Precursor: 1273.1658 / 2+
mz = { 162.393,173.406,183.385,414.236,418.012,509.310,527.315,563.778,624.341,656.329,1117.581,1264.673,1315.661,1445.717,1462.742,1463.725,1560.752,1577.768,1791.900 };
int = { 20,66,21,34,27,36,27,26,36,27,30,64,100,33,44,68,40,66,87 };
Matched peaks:
y12 1315.661
y16 1791.900
y14 1577.768
p-17^2 1264.673
y13 1462.742
y14-17 1560.752
b7-17 624.341
b5-18 509.310
b4 414.236
y13-17 1445.717
y10 1117.581
b5 527.315
ID: VVNTLGGITIDFPTALKDHYSGLN
Certainty: good
Mods: none; Share of listed intensity explained: 70%; Bonds covered: 7 of 23; Protein: Putative transcriptional regulator YvhJ (yvhJ, A0A0D8FXJ1); Taxon: Ferrimicrobium acidiphilum; Measured neutral mass: 2544.317 Da; Specificity: one end was not made by the enzyme

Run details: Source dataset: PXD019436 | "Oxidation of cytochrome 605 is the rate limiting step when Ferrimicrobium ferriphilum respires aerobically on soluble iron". The material is from Ferrimicrobium acidiphilum DSM 19497. Experimental condition: strain: DSM 19497; material: cells. The proteins had been digested by trypsin. Spectra from Orbitrap Fusion, fragmentation method HCD.